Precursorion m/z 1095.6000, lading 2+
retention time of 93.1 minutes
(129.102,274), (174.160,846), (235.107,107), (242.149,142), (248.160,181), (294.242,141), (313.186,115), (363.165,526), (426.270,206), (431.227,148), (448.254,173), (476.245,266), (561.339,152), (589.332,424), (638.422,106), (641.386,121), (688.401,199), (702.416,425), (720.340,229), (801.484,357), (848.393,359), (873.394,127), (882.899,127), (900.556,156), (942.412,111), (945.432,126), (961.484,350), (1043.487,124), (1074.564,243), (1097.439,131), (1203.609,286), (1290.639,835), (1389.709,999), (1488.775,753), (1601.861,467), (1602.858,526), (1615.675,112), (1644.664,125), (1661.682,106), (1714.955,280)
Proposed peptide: YAQILLVVSEIIQDEEVTK, probability 99%
Elemental formula: C99H164N22O33 | Precursor error: +1.1 ppm | Share of listed intensity explained: 74% | Backbone bonds with an ion: 13 of 18 | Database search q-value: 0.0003 | Protein match: Glucan endo-1,3-beta-D-glucosidase 1 (ENG1, Q5AIR7) | Species: Candida albicans
Interpreted peaks: 129.102 is y1-H2O, 235.107 is b2, 242.149 is internal QI, 248.160 is y2, 313.186 is internal AQI, 363.165 is b3, 426.270 is internal AQIL, 448.254 is a4, 476.245 is b4, 561.339 is a5, 589.332 is b5, 702.416 is b6, 720.340 is y6, 801.484 is b7, 848.393 is y7, 900.556 is b8, 961.484 is y8, 1074.564 is y9, 1203.609 is y10, 1290.639 is y11, 1389.709 is y12, 1488.775 is y13, 1601.861 is y14, 1602.858 is y14 iso1

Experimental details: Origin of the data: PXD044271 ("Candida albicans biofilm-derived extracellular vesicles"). Source organism: Candida albicans. Sample details: strain: SC5314; material: biofilm-derived extracellular vesicles; medium: RPMI 1640 with HEPES; time: 48 h biofilm growth. The enzyme used for digestion was trypsin. Recorded on Q Exactive HF.